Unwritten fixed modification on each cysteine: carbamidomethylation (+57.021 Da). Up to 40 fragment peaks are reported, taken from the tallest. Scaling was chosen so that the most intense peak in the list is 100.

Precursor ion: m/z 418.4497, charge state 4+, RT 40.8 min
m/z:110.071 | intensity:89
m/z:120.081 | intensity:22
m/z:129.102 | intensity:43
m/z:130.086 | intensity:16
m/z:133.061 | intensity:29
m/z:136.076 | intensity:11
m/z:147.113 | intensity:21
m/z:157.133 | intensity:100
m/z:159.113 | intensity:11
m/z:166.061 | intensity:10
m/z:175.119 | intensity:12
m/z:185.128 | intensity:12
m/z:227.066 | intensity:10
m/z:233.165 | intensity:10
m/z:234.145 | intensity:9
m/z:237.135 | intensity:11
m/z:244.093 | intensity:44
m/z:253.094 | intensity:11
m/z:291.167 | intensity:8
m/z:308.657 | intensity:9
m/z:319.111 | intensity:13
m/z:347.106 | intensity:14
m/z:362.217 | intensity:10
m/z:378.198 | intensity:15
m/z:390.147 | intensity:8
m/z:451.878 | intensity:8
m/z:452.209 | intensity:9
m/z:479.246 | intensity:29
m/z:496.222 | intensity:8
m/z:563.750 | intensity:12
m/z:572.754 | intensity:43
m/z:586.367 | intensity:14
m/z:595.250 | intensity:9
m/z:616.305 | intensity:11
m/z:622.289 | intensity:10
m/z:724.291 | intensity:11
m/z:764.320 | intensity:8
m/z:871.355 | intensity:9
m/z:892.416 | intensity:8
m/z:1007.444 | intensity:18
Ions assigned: y1 at 147.11; y2 at 234.15; y3 at 291.17; y4 at 378.20; y5 at 479.25; y6 at 616.31; y6 2+ at 308.66; y8 at 892.42; y9 at 1007.44; y10 2+ at 572.75; y11 2+ at 622.29; y13 3+ at 496.22; b2 at 185.13; y1-H2O at 129.10; y1-NH3 at 130.09; y10-H2O 2+ at 563.75; a2 at 157.13; int VH at 237.14; int DQ at 244.09; int HD at 253.09; Imm-H at 110.07; Imm-F at 120.08
Peptide call: AIDQVHDEFHTSGSK (99%)
Chemical formula: C71H107N21O26
Precursor error: +0.0 ppm
Bond coverage: 11 of 14
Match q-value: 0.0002
Residues whose order the peaks leave open: A1-I2, D3-Q4, E8-F9

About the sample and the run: The sample was digested using trypsin. How were the spectra acquired? On Orbitrap Exploris 480, using HCD.